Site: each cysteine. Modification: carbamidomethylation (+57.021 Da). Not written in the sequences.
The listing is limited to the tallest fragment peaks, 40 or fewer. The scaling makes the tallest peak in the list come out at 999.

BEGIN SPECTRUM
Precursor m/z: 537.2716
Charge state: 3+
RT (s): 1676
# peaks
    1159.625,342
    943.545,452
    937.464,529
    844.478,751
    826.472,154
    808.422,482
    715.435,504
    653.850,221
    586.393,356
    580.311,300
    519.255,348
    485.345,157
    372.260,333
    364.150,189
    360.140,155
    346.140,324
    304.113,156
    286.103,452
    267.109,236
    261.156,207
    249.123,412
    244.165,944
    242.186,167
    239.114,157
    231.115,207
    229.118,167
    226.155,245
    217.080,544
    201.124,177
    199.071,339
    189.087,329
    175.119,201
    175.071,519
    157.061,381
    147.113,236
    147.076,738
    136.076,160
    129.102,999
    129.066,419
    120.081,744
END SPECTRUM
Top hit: SSEFSEVEETLKPK, high, 99%
Precursor mass error: +2.9 ppm; Matched intensity: 77%; Measured neutral mass: 1608.793 Da
What each peak is: F immonium at 120.081, y1-H2O at 129.102, a2 at 147.076, y1 at 147.113, b2-H2O at 157.061, b2 at 175.071, int. SE-CO at 189.087, int. SE-H2O at 199.071, int. EV-CO at 201.124, int. SE at 217.080, y2-H2O at 226.155, int. EV at 229.118, int. LK at 242.186, y2 at 244.165, b3-H2O at 286.103, b3 at 304.113, int. SEF-H2O at 346.140, int. EET at 360.140, int. SEF at 364.150, y3 at 372.260, y4 at 485.345, y10++ at 580.311, y5 at 586.393, y11++ at 653.850, y6 at 715.435, y7-H2O at 826.472, y7 at 844.478, y8 at 943.545, y10 at 1159.625

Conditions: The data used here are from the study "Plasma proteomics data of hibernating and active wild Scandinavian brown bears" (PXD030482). The sample analysed here came from Ursus arctos arctos. Conditions of this sample: material: blood plasma (EDTA); extract: 50K MWCO filter permeate. Proteolysis: trypsin. Peptides were fragmented with HCD and the spectra were recorded on Q Exactive HF.